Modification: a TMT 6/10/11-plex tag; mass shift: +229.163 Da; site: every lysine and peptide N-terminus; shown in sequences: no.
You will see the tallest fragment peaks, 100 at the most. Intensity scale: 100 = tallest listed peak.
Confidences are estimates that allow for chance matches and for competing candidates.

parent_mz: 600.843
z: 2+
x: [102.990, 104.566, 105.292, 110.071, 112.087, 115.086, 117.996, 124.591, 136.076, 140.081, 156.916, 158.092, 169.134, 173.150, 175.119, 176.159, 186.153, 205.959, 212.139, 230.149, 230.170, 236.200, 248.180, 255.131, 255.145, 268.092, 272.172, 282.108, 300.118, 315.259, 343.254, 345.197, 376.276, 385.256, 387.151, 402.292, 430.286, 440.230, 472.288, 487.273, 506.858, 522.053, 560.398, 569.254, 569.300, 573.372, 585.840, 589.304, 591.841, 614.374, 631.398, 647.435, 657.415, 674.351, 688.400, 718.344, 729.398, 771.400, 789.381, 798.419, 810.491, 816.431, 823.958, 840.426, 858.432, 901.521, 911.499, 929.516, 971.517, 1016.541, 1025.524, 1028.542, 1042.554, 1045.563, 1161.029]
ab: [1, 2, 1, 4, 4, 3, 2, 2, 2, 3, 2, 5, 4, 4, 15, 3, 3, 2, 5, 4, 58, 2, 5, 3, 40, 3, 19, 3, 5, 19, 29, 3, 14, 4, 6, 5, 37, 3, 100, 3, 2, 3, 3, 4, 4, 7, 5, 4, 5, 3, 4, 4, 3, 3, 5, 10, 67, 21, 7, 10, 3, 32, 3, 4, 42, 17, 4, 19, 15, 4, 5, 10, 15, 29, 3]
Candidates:
#1 LSPSDSLPR [near certain]
Theoretical neutral mass: 1199.6713 Da
Bond coverage: 8 of 8
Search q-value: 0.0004
Residues whose order the peaks leave open: none
Fragment assignments:
  112.087 immonium R-NH3
  158.092 y1-NH3
  175.119 y1
  230.170 intact tag
  255.145 y2-NH3
  272.172 y2
  282.108 internal-PSD-H2O
  300.118 internal-PSD
  315.259 a1
  343.254 b1
  385.256 y3
  387.151 internal-SPSD
  402.292 a2
  430.286 b2
  472.288 y4
  569.300 y5-H2O
  591.841 precursor-H2O++
  614.374 b4
  674.351 y6
  729.398 b5
  771.400 y7
  798.419 b6-H2O
  816.431 b6
  840.426 y8-H2O
  858.432 y8
  901.521 a7
  911.499 b7-H2O
  929.516 b7

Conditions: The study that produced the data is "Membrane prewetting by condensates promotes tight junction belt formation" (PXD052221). The specimen is from Canis lupus familiaris. Sample conditions: strain: MDCK-II. Digested with trypsin. The peptides were measured on Orbitrap Fusion Lumos.